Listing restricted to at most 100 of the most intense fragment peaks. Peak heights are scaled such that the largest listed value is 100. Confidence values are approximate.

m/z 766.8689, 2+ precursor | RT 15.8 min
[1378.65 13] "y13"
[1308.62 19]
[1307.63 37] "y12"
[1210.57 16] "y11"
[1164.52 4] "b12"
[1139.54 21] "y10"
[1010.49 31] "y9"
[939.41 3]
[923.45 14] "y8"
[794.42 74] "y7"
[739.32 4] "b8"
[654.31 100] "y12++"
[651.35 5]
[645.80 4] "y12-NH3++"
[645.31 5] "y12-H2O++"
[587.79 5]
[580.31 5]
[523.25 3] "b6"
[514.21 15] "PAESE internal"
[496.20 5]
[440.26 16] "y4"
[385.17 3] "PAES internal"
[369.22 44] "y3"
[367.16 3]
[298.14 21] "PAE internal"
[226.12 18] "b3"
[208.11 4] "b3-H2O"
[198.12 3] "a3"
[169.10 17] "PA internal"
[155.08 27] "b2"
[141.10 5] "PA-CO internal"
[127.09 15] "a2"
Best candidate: GPAPAESEPQEAPPR (high)
Modified residues: none; Calculated monoisotopic mass: 1531.7267 Da; Precursor mass error: -2.2 ppm; Backbone bonds with an ion: 9 of 14; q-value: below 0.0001; Protein: Eukaryotic translation initiation factor 3 subunit A (NEZAVI_LOCUS12718, A0A9P0HMB6); Species: Nezara viridula; Order not fixed by the main ion series: G1-P2, P9-E11, P13-R15

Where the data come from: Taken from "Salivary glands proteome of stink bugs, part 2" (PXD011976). The sample comes from Nezara viridula. Experimental condition: material: salivary glands; sex and stage: mature female; extract: soluble protein extract, trypsin digest. Digested with trypsin. Which instrument? Q Exactive Plus.